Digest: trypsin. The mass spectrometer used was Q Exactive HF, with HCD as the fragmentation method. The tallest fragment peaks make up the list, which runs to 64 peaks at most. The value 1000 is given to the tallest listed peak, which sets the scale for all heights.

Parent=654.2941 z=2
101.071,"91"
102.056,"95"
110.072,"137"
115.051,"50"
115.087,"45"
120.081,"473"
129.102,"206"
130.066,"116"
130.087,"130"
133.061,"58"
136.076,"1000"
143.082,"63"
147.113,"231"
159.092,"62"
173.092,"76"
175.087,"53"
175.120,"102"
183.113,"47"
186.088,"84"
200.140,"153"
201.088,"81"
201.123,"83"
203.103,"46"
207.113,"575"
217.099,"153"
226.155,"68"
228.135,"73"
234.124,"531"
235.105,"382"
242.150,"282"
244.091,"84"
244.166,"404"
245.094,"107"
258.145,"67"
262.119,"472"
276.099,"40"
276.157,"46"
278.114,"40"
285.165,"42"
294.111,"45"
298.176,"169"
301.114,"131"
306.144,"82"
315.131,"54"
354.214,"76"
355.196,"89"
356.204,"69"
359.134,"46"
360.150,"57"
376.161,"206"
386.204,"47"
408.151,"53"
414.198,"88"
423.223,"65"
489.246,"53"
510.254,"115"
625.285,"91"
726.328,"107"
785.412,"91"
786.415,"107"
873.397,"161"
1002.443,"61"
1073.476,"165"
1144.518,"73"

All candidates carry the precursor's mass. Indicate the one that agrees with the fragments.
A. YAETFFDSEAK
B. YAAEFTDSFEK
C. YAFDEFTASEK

B: YAAEFTDSFEK. Matches among the b and y ions: 4 for A, 12 for B and 5 for C.

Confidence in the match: 0.99
Peak identities: 102.056 immonium E, 115.087 internal AA-CO, 120.081 immonium F, 129.102 y1-H2O, 130.087 y1-NH3, 136.076 immonium Y, 143.082 internal AA, 147.113 y1, 173.092 internal AE-CO, 201.088 internal AE, 207.113 a2, 217.099 b2-H2O, 235.105 b2, 258.145 y2-H2O, 276.157 y2, 306.144 b3, 423.223 y3, 510.254 y4, 625.285 y5, 726.328 y6, 873.397 y7, 1002.443 y8, 1073.476 y9, 1144.518 y10